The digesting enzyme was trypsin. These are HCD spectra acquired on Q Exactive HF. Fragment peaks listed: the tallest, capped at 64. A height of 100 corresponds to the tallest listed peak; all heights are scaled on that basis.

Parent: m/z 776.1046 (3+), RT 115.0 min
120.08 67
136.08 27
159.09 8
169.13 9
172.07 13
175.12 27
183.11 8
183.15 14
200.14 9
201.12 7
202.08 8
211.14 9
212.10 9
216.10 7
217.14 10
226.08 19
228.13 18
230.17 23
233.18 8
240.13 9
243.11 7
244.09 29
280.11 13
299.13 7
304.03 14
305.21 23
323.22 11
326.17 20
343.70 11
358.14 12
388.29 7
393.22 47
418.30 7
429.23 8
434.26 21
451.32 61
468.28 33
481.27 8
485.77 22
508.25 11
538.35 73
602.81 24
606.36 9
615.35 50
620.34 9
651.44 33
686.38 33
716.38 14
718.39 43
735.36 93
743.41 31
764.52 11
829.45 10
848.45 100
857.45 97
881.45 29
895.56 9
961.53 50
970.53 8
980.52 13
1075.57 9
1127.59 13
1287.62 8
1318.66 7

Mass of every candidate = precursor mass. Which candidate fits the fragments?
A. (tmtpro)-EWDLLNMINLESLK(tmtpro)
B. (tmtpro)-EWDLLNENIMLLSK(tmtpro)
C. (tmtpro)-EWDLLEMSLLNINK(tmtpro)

B. Matching the b and y ions to the spectrum gives 8 for A, 12 for B and 6 for C.

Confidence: 99%
Peaks accounted for:
y1 451.32
y2 538.35
y3 651.44
y4 764.52
y5 895.56
b1 434.26
b2 620.34
b3 735.36
b4 848.45
b5 961.53
b6 1075.57
b8 1318.66
int NEN 358.14
imm W 159.09
whole tag 305.21